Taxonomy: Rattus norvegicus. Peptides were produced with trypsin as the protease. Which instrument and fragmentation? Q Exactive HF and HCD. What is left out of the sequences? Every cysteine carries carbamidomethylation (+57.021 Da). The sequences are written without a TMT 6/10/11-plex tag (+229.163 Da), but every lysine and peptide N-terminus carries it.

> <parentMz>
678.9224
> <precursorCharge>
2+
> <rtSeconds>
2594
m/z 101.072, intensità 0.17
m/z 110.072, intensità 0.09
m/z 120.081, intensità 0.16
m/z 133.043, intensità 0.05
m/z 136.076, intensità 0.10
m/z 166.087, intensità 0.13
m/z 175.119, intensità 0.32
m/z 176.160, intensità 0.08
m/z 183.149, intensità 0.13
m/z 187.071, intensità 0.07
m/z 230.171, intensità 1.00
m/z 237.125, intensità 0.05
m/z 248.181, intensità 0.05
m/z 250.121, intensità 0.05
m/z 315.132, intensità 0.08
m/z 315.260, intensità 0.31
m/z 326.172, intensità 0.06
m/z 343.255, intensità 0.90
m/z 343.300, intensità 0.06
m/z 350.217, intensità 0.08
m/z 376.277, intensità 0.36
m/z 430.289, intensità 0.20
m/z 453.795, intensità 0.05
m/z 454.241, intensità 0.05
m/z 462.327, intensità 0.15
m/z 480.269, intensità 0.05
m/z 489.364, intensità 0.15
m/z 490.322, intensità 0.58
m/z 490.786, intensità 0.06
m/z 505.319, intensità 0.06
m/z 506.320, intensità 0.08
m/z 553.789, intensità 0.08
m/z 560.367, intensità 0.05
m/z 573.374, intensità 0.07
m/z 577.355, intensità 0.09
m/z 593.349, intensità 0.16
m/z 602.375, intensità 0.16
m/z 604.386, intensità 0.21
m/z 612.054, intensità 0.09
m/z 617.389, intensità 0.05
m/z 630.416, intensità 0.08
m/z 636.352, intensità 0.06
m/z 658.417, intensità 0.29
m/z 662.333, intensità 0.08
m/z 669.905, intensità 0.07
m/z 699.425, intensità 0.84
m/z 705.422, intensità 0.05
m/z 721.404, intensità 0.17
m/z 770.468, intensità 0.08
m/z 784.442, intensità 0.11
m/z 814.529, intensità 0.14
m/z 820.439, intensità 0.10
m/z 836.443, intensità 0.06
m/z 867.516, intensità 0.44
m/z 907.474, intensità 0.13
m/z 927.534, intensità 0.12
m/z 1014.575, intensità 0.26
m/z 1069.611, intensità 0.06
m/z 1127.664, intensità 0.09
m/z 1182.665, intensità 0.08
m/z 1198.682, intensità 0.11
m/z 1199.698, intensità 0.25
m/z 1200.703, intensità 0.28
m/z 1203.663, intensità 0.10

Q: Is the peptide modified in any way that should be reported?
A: Modifications to report: none.

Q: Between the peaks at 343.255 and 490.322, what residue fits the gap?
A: For a gap of 147.067, the match is phenylalanine (F), with residue mass 147.068.

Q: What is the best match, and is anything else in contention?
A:
#1 LFPAPPEK (prob. 99%)

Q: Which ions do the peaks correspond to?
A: 120.08 [immonium F] | 230.17 [whole tag] | 315.26 [a1] | 343.26 [b1] | 350.22 [y4++] | 376.28 [y1] | 462.33 [a2] | 490.32 [b2] | 505.32 [y2] | 602.38 [y3] | 630.42 [a4] | 658.42 [b4] | 699.43 [y4] | 770.47 [y5] | 867.52 [y6]

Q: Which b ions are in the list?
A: b1, b2 and b4.

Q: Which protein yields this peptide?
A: Secretogranin-3 (Scg3, P47868), residues 357 to 364.